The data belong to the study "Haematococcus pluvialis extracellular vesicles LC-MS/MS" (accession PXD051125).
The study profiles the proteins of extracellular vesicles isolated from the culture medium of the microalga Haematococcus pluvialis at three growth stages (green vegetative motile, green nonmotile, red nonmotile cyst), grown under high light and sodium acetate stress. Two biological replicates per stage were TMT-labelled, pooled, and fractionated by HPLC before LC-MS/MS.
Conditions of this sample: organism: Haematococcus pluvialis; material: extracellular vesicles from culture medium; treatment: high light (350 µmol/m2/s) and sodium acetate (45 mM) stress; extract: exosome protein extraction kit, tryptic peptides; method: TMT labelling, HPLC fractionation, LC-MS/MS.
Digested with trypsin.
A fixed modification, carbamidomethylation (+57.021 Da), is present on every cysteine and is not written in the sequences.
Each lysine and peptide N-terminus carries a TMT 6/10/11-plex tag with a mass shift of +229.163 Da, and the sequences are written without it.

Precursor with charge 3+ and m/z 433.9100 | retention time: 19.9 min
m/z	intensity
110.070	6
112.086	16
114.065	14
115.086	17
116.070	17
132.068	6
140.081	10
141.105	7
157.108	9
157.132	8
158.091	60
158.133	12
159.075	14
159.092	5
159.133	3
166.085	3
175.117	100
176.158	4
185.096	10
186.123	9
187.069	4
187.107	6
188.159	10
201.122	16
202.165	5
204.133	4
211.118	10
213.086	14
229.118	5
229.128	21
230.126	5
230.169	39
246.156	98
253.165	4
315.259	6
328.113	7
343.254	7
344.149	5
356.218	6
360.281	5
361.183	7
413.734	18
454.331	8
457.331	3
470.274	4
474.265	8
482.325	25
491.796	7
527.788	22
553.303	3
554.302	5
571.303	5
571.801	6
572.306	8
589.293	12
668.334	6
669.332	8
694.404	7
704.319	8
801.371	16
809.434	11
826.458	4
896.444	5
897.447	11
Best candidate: IRPDDLDAR (99%)
Error: -4.9 ppm; Backbone bonds with an ion: 8 of 8; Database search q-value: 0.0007; Source protein: Heterogeneous nuclear ribonucleoprotein Q acidic domain-containing protein (HaLaN_14956, A0A699ZGK3); Residues: 176-184; Measured neutral mass: 1298.708 Da; Residues the ladder does not order: none
Peak assignments: 112.086 (Imm-R-NH3); 157.108 (y1-H2O); 158.091 (y1-NH3); 159.075 (int. DA-CO); 175.117 (y1); 187.069 (int. DA); 201.122 (int. DL-CO); 213.086 (int. PD); 229.118 (int. DL); 229.128 (y2-NH3); 230.169 (cleaved tag); 246.156 (y2); 315.259 (a1); 328.113 (int. PDD); 343.254 (b1); 344.149 (y6-NH3++); 356.218 (b4++); 361.183 (y3); 413.734 (b5++); 470.274 (b6++); 474.265 (y4); 482.325 (b2-NH3); 527.788 (b7++); 554.302 (b8-H2O++); 589.293 (y5); 694.404 (b4-NH3); 704.319 (y6); 801.371 (y7); 809.434 (b5-NH3); 826.458 (b5)